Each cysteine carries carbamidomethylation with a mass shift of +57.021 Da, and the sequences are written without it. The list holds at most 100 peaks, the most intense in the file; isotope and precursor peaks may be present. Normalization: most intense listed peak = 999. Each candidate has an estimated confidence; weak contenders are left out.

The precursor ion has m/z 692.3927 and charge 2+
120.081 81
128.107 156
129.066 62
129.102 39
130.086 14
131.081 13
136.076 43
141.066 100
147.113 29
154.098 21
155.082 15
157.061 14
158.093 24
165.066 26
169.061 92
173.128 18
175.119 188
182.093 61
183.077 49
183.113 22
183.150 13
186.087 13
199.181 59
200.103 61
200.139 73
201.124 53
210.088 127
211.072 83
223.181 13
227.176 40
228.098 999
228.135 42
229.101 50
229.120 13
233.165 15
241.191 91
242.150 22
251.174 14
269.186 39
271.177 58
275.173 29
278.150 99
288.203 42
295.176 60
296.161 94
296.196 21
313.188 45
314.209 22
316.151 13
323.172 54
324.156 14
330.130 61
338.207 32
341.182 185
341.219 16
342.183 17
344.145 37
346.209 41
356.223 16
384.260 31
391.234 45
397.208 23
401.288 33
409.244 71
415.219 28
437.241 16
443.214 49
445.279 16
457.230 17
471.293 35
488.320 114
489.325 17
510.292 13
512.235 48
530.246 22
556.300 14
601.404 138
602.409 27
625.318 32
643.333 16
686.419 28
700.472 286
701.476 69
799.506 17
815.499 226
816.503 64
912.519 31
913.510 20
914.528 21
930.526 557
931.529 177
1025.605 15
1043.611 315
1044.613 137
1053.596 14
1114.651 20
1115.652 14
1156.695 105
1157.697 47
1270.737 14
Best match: [Acetyl]-ANLIDDVISLIR
Match confidence: more likely than not, 75%
Fragment matches: 175.12 [y1], 288.20 [y2], 401.29 [y3], 488.32 [y4], 601.40 [y5], 700.47 [y6], 815.50 [y7], 930.53 [y8], 1043.61 [y9], 1156.70 [y10], 1270.74 [y11], 228.10 [b2], 341.18 [b3], 158.09 [y1-NH3], 271.18 [y2-NH3], 384.26 [y3-NH3], 471.29 [y4-NH3], 912.52 [y8-H2O], 1025.61 [y9-H2O], 210.09 [b2-H2O], 211.07 [b2-NH3], 323.17 [b3-H2O], 324.16 [b3-NH3], 437.24 [b4-NH3], 200.10 [a2], 313.19 [a3], 173.13 [internal IS-CO], 183.11 [internal IS-H2O], 199.18 [internal LI-CO], 200.14 [internal NL-CO], 201.12 [internal IS], 227.18 [internal LI], 228.14 [internal NL], 229.12 [internal ID], 296.20 [internal ISL-H2O], 314.21 [internal ISL], 330.13 [internal DDV], 341.22 [internal NLI], 344.15 [internal IDD], 415.22 [internal DVIS], 443.21 [internal IDDV], 457.23 [internal LIDD], 229.10 [b2 isotope], 342.18 [b3 isotope], 489.33 [y4 isotope], 602.41 [y5 isotope], 701.48 [y6 isotope], 816.50 [y7 isotope], 931.53 [y8 isotope], 1044.61 [y9 isotope], 1157.70 [y10 isotope]

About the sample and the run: Peptides were produced with trypsin as the protease. Note that the data were acquired on Q Exactive with HCD fragmentation.